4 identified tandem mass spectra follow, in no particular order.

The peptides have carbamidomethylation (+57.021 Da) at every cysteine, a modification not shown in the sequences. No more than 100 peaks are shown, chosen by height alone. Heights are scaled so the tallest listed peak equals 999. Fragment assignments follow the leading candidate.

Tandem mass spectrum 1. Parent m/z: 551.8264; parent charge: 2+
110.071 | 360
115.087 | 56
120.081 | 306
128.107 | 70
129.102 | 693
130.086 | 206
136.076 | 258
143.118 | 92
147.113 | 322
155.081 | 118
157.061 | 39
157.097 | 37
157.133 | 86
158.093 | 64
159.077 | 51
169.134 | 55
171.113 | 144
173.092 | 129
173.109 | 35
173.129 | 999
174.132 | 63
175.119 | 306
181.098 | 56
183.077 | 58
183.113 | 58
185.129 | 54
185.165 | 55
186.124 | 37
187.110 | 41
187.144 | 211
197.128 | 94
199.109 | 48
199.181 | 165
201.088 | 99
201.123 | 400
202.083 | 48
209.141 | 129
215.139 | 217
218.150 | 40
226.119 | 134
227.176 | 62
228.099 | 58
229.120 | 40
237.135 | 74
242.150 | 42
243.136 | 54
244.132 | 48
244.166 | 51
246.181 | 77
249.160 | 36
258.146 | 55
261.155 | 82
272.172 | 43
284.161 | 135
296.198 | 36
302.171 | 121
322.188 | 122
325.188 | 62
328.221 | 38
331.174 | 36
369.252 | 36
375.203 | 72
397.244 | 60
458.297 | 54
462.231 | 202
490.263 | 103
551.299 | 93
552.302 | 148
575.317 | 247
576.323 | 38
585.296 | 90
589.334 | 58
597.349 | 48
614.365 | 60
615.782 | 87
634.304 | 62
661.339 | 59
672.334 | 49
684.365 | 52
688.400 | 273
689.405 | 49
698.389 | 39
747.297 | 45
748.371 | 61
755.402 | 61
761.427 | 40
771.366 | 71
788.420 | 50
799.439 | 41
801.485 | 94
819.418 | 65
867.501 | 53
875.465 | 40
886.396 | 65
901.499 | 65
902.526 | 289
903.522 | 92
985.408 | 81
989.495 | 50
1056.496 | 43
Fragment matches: 129.10 (y(1)-H2O) | 130.09 (y(1)-NH3) | 147.11 (y(1)) | 173.13 (a(2)) | 174.13 (a(2) M+1) | 183.11 (b(2)-H2O) | 201.12 (b(2)) | 244.13 (y(2)-NH3) | 261.16 (y(2)) | 284.16 (b(3)-H2O) | 302.17 (b(3)) | 328.22 (internal-TLI) | 375.20 (y(3)) | 397.24 (b(4)-H2O) | 462.23 (y(4)) | 575.32 (y(5)) | 576.32 (y(5) M+1) | 688.40 (y(6)) | 689.41 (y(6) M+1) | 801.49 (y(7)) | 902.53 (y(8)) | 903.52 (y(8) M+1)
Sequence: TVTLILSNNK
Confidence: 98%
PTMs: none
Monoisotopic mass: 1101.6394 Da
Explained intensity: 42%
Backbone bonds with an ion: 8 of 9

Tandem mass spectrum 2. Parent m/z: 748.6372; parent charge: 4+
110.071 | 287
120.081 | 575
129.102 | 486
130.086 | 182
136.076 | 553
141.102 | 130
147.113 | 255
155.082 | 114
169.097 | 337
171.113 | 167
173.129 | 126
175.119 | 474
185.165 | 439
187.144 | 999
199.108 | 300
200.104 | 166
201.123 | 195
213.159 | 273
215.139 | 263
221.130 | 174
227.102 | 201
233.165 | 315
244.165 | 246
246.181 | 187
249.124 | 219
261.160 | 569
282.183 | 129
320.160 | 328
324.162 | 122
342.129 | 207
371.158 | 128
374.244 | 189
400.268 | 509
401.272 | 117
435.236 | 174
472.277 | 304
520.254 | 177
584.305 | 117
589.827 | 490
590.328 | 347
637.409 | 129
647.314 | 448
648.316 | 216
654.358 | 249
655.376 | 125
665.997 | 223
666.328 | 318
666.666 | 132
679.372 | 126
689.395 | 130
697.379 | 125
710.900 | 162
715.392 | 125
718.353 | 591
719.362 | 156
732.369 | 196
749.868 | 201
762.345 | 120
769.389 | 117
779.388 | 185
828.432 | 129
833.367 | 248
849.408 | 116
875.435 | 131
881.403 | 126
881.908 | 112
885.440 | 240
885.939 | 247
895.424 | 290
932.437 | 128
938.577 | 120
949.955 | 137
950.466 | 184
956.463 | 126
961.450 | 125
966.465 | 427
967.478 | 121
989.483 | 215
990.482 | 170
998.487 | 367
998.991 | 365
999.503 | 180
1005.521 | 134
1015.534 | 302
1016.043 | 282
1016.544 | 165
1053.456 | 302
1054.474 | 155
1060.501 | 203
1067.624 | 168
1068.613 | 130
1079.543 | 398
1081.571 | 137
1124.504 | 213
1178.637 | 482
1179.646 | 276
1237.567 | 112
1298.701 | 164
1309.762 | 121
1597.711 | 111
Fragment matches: 110.07 (imm(H)) | 120.08 (imm(F)) | 175.12 (y(1)) | 200.10 (b(3)) | 282.18 (internal-LPA) | 342.13 (internal-PED) | 400.27 (y(3)) | 401.27 (y(3) M+1) | 584.31 (b(7)-H2O) | 589.83 (y(10)^2) | 590.33 (y(10)^2 M+1) | 654.36 (y(11)-H2O^2) | 666.00 (y(19)^3) | 666.33 (y(19)^3 M+1) | 666.67 (y(19)^3 M+2) | 697.38 (b(8)-H2O) | 715.39 (b(8)) | 885.44 (y(17)^2) | 885.94 (y(17)^2 M+1) | 949.96 (y(18)^2) | 989.48 (y(19)-H2O^2) | 998.49 (y(19)^2) | 998.99 (y(19)^2 M+1) | 1081.57 (y(9)) | 1178.64 (y(10)) | 1179.65 (y(10) M+1)
Sequence: AAGSITTLPALPEDGGSGAFPPGHFKDPKR
Confidence: 90%
PTMs: none
Monoisotopic mass: 2990.5250 Da
Explained intensity: 30%
Backbone bonds with an ion: 9 of 29

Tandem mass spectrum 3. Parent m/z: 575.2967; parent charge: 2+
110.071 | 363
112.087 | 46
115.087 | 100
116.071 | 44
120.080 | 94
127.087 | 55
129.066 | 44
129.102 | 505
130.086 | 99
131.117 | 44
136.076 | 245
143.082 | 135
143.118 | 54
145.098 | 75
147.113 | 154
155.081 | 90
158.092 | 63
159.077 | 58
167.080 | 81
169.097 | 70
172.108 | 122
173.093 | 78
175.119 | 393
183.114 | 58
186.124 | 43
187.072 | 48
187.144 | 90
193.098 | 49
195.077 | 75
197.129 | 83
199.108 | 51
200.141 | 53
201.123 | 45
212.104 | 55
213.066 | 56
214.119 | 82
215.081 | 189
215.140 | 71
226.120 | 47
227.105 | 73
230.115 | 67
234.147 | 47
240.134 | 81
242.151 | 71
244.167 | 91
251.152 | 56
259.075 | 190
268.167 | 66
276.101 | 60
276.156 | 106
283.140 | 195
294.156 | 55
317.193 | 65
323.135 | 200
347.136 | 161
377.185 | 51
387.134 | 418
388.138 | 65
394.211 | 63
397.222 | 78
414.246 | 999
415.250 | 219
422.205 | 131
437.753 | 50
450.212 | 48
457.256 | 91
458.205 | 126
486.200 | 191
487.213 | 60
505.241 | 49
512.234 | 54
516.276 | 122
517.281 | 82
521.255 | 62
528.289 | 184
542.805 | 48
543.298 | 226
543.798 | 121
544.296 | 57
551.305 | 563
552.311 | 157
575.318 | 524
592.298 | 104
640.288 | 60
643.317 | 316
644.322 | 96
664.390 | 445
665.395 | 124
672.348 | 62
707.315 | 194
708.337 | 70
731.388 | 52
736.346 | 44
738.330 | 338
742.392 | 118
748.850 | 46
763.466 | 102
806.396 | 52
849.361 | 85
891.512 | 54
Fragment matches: 110.07 (imm(H)) | 112.09 (imm(R-NH3)) | 158.09 (y(1)-NH3) | 175.12 (y(1)) | 195.08 (b(2)-CH4SO) | 240.13 (internal-PAA) | 259.08 (b(2)) | 276.16 (y(5)^2) | 317.19 (y(3)) | 323.14 (b(3)-CH4SO) | 387.13 (b(3)) | 388.14 (b(3) M+1) | 397.22 (y(4)-NH3) | 414.25 (y(4)) | 415.25 (y(4) M+1) | 422.21 (b(4)-CH4SO) | 437.75 (y(8)-NH3^2) | 458.21 (a(4)) | 486.20 (b(4)) | 543.30 (precursor-CH4SO^2) | 543.80 (precursor-CH4SO^2 M+1) | 544.30 (precursor-CH4SO^2 M+2) | 551.31 (y(5)) | 552.31 (y(5) M+1) | 664.39 (y(6)) | 665.40 (y(6) M+1) | 672.35 (b(6)-CH4SO) | 736.35 (b(6)) | 891.51 (y(8))
Sequence: (pyro)-QM(ox)QVLHPAAR
Confidence: 99%
PTMs: cyclisation to pyroglutamate on the N-terminus and oxidation on M2
Monoisotopic mass: 1148.5761 Da
Explained intensity: 44%
Backbone bonds with an ion: 7 of 9

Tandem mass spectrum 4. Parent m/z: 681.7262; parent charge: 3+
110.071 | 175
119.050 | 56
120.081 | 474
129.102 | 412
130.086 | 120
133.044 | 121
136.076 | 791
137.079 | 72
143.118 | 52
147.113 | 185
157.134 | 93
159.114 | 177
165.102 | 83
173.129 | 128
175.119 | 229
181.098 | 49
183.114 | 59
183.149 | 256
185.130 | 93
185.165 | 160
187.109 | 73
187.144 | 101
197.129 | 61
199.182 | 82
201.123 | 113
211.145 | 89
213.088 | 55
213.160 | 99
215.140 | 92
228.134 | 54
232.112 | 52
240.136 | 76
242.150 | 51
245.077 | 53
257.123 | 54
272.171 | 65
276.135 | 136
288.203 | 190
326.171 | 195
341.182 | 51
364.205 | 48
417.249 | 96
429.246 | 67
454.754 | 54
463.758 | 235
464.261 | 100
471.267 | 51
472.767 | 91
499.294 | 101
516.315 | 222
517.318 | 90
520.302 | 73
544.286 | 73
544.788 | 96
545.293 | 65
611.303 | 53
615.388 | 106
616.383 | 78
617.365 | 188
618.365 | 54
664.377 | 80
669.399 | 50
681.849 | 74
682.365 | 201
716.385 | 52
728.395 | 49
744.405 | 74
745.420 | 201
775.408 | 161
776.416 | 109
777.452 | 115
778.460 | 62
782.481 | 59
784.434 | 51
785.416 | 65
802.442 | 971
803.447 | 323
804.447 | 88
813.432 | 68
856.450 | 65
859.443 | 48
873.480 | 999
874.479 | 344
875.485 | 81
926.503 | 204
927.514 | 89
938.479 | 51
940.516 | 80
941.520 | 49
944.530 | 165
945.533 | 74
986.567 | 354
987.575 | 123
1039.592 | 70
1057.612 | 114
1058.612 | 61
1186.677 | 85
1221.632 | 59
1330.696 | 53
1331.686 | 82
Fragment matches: 120.08 (imm(F)) | 157.13 (internal-LA-CO) | 173.13 (internal-LS-CO) | 175.12 (y(1)) | 183.11 (internal-LS-H2O) | 185.13 (internal-LA) | 187.14 (internal-TL-CO) | 197.13 (internal-TL-H2O) | 201.12 (internal-LS) | 215.14 (internal-TL) | 240.14 (internal-PAA) | 242.15 (internal-LAG) | 257.12 (internal-AGQ) | 276.14 (b(2)) | 288.20 (y(2)) | 341.18 (internal-PAAT) | 364.21 (y(6)-H2O^2) | 417.25 (y(3)) | 429.25 (b(8)^2) | 463.76 (b(9)-H2O^2) | 464.26 (b(9)-H2O^2 M+1) | 472.77 (b(9)^2) | 499.29 (y(4)-NH3) | 516.32 (y(4)) | 517.32 (y(4) M+1) | 520.30 (b(10)-H2O^2) | 617.37 (y(5)) | 618.37 (y(5) M+1) | 728.40 (y(6)-NH3) | 744.41 (b(7)) | 745.42 (y(6)) | 784.43 (y(7)-H2O) | 785.42 (y(7)-NH3) | 802.44 (y(7)) | 803.45 (y(7) M+1) | 804.45 (y(7) M+2) | 856.45 (y(8)-NH3) | 873.48 (y(8)) | 874.48 (y(8) M+1) | 875.49 (y(8) M+2) | 926.50 (b(9)-H2O) | 927.51 (b(9)-H2O M+1) | 944.53 (b(9)) | 945.53 (b(9) M+1) | 986.57 (y(9)) | 987.58 (y(9) M+1) | 1039.59 (b(10)-H2O) | 1057.61 (b(10)) | 1058.61 (b(10) M+1) | 1186.68 (y(11))
Sequence: FQKPAATLSLLAGQTVELR
Confidence: 99%
PTMs: none
Monoisotopic mass: 2042.1524 Da
Explained intensity: 59%
Backbone bonds with an ion: 13 of 18

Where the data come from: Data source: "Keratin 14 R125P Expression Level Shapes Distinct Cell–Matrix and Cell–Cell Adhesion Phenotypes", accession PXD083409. Source organism: Homo sapiens. Cells grown 72 h, crosslinked with DTBP, lysed in RIPA, cell bodies washed off, adhesion complexes scraped, acetone-precipitated, in-gel trypsin digested; nanoLC-MS/MS (UltiMate 3000, Q Exactive HF, 60 min gradient), Mascot/Scaffold spectral counting. Experimental condition: material: integrin adhesion complexes from keratinocytes; time: 72 h culture; extract: DTBP-crosslinked integrin adhesion complex isolation, in-gel trypsin digestion. Protein cleavage by trypsin. Mass spectrometer: Q Exactive HF.